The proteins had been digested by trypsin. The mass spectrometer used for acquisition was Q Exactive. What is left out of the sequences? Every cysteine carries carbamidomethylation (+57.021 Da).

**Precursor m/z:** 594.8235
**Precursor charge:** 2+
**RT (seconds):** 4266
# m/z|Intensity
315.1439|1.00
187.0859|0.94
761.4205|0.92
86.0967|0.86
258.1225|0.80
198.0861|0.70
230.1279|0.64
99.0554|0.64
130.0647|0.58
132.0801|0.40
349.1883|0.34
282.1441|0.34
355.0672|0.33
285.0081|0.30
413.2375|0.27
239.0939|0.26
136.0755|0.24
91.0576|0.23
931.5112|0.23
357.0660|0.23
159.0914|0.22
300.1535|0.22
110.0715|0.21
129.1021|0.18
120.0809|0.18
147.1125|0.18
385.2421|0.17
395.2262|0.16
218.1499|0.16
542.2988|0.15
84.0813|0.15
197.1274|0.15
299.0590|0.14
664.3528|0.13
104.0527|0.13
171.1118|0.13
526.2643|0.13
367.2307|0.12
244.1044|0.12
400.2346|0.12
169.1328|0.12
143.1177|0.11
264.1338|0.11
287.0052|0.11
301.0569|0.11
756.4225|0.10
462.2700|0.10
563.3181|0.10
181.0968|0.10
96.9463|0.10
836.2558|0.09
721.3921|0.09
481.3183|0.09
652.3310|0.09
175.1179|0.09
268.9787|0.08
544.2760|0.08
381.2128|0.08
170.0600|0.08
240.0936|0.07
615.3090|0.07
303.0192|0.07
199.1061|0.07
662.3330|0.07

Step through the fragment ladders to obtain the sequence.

Precursor at m/z 594.8235 and 2+, hence neutral mass 1187.632 Da.

The y series is read from the C-terminus and starts from water plus a proton (19.018):
y1 147.1125: +128.0947 = K
y2 218.1499: +71.0374 = A
y3 349.1883: +131.0384 = M
y4 462.2700: +113.0817 = L/I
y5 563.3181: +101.0481 = T
y7 761.4205: +198.1024 = a gap consistent with P + T
y9 931.5112: +170.0907 = a gap consistent with A + V, or G + L/I
Final y -> MH+: 257.13 = a gap consistent with A + W, or E + K

Stepping through the b ions from the N-terminus, beginning from a proton (1.007):
b2 258.1225: +257.1152 = a gap consistent with A + W, or E + Q
b3 315.1439: +57.0214 = G

Between the cleavages of b 315.1439 and y 761.4205, by the precursor mass: 113.08 = L/I

Partial sequence: [gap 257.1152]GL[gap 198.1024]TLMAK. Leu and Ile weigh the same, so both are written L.

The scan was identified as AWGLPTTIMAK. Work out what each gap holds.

257.1152: AW, 257.116 by calculation
198.1024: PT, 198.100 by calculation
Calculated mass 1187.637 Da; observed 1187.632 Da.

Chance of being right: 99%
Assigned peaks: 315.14 b3+ | 761.42 y7+ | 86.10 imm L/I | 258.12 b2+ | 230.13 a2+ | 349.19 y3+ | 282.14 int(PTT-H2O) | 413.24 int(LPTT) | 931.51 y9+ | 159.09 imm W | 300.15 int(PTT) | 129.10 y1-H2O+ | 147.11 y1+ | 218.15 y2+ | 84.08 imm K-NH3 | 104.05 imm M | 462.27 y4+ | 563.32 y5+ | 544.28 int(PTTIM) | 381.21 y7++